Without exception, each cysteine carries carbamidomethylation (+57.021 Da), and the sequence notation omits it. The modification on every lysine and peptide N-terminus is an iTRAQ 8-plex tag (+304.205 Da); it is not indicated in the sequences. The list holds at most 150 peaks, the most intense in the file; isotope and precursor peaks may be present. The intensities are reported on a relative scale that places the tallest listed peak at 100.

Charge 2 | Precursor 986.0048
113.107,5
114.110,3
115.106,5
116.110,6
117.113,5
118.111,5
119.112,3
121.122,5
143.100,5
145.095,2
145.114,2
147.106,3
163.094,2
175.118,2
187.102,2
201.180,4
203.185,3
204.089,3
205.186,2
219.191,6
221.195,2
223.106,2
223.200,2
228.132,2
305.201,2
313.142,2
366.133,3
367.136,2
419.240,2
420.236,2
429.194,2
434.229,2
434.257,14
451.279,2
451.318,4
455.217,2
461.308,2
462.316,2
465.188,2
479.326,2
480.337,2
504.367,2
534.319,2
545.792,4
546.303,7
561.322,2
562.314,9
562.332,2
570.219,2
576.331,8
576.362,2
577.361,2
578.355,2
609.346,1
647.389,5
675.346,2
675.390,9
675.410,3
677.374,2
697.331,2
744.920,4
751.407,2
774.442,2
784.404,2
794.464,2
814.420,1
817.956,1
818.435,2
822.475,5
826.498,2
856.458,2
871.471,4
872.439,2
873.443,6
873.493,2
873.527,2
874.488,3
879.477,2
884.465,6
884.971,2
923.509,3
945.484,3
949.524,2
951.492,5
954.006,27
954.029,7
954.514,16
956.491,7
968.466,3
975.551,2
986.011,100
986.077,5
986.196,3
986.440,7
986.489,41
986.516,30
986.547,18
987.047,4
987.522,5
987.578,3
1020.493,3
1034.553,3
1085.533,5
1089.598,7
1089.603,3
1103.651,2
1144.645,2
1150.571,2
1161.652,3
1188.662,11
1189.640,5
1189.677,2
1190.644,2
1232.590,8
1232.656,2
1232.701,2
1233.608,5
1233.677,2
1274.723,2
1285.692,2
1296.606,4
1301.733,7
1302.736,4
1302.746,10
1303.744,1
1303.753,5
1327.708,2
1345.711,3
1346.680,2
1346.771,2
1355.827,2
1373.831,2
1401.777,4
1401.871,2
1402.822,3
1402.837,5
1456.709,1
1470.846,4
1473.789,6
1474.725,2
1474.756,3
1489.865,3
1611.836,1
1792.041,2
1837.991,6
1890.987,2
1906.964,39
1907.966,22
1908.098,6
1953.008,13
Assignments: 175.118 = y1 +R; 419.240 = y3 +IM; 561.322 = y5 +AA; 675.346 = y7 +GG; 873.443 = y9 +PT; 1020.493 = y10 +M[Oxidation]; 1296.606 = y12 +FE; 434.257 = b1 +E; 562.314 = b2 +Q; 675.390 = b3 +I; 822.475 = b4 +F; 951.492 = b5 +E; 956.491 = y10-CH4SO; 1085.533 = y11-CH4SO; 1346.680 = b10-CH4SO; 534.319 = a2; 647.389 = a3; 794.464 = a4; 923.509 = a5; 954.006 = prec-CH4SO++; 113.107 = reporter; 114.110 = reporter; 115.106 = reporter; 116.110 = reporter; 117.113 = reporter; 118.111 = reporter; 119.112 = reporter; 121.122 = reporter; 954.514 = prec-CH4SO++ 13C
Possible identities:
  EQIFEM[Oxidation]PTGGAAIMR, medium
  EQIFEMPTGGAAIM[Oxidation]R, very low

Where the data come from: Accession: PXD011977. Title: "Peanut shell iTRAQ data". The biological source of the sample is Arachis hypogaea. Cleavage enzyme: trypsin. Instrument used: TripleTOF 5600.